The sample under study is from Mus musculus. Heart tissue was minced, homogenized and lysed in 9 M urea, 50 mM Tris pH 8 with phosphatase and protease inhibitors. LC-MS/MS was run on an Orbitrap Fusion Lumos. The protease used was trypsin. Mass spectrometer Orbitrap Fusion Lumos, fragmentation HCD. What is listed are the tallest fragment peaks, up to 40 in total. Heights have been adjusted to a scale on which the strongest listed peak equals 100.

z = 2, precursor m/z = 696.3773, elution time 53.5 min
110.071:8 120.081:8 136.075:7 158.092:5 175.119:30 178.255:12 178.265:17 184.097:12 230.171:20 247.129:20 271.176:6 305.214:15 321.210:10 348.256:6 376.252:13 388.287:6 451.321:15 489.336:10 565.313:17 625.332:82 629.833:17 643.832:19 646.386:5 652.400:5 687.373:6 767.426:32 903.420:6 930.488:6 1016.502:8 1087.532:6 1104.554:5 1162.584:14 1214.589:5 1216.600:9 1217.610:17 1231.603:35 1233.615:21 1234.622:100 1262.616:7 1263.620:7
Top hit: [TMTpro]-ALYDYSSLR - very strong, 99%
Modified residues: a TMTpro tag on the N-terminus; Theoretical neutral mass: 1390.7417 Da; Error: -1.2 ppm; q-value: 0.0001
Fragment matches: 136.075: imm. Y, 158.092: y1-NH3, 175.119: y1, 271.176: y2-NH3, 305.214: tag ion, 348.256: a1, 376.252: b1, 489.336: b2, 625.332: y5, 652.400: b3, 687.373: p-H2O^2, 767.426: b4, 903.420: y7, 930.488: b5, 1016.502: y8, 1104.554: b7